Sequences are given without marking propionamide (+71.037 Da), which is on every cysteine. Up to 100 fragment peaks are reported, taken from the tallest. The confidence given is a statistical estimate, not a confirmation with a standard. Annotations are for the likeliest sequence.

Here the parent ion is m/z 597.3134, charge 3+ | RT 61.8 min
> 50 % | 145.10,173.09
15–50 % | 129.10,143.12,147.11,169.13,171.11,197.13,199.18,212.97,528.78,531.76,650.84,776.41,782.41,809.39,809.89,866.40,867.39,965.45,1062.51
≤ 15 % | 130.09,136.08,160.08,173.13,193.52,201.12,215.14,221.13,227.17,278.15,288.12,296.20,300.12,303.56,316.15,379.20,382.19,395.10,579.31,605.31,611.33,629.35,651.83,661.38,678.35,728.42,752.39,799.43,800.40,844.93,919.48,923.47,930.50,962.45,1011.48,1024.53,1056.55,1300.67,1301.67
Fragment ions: {"y_1": 147.11, "y_5": 605.31, "y_7": 866.40, "y_8": 965.45, "y_9": 1062.51, "y_9(2+)": 531.76, "b_2": 201.12, "b_3": 316.15, "b_6": 629.35, "b_7": 728.42, "y_1-18": 129.10, "y_1-17": 130.09, "b_6-18": 611.33, "a_2": 173.13, "int VPV": 296.20}
Rank 1: LSDVTLVPVSCSELEK
Confidence: 99%
Modified residues: only the fixed ones
Theoretical neutral mass: 1788.9179 Da
Precursor mass error: +0.3 ppm
Intensity explained: 27%
Backbone bonds with an ion: 8 of 15
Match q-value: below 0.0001
Source protein: Putative hydrolase DDAH2 (DDAH2, Q3SX44)
Location: 252-267
Precursor neutral mass: 1788.918 Da
Order not fixed by the main ion series: L1-S2, V4-L6, S10-C11, S12-E15

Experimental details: Sample from Bos taurus. Conditions of this sample: strain: German Holstein; material: kidney cortex and medulla; medium: total mixed ration, 15% crude protein. Peptides were generated by digestion with trypsin. Data acquired on Q Exactive HF.